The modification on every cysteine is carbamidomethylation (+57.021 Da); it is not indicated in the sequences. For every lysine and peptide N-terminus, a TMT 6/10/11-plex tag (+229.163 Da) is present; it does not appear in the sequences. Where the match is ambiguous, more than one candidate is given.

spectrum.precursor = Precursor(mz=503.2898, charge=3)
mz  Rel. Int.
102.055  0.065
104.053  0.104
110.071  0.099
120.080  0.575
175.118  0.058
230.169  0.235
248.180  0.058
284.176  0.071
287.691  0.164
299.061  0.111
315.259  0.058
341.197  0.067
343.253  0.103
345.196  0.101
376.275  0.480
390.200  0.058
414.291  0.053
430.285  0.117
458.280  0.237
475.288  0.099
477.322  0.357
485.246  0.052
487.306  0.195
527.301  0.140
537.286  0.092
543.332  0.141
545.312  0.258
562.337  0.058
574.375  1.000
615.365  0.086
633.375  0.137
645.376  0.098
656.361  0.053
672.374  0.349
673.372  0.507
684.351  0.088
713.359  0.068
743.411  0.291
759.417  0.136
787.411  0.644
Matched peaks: y1 = 376.275 | y2 = 477.322 | y3 = 574.375 | y3²⁺ = 287.691 | b1 = 345.196 | b2 = 458.280 | b3 = 545.312 | b4 = 673.372 | b5 = 787.411 | b3-H2O = 527.301 | a2 = 430.285 | a4 = 645.376 | a5 = 759.417 | F immonium = 120.080 | whole tag = 230.169
ID: DLSQNFPTK
How sure: 99%
Alternative assignments: none
Mods: only the fixed ones
Elemental formula: C62[13C]8H112N14[15N]2O20
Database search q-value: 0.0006
Order taken from the database: none

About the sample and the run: Biological source: Felis catus. The sample: material: kidney cortex. Protease for the digest: trypsin. Acquisition was done on Orbitrap Fusion Lumos.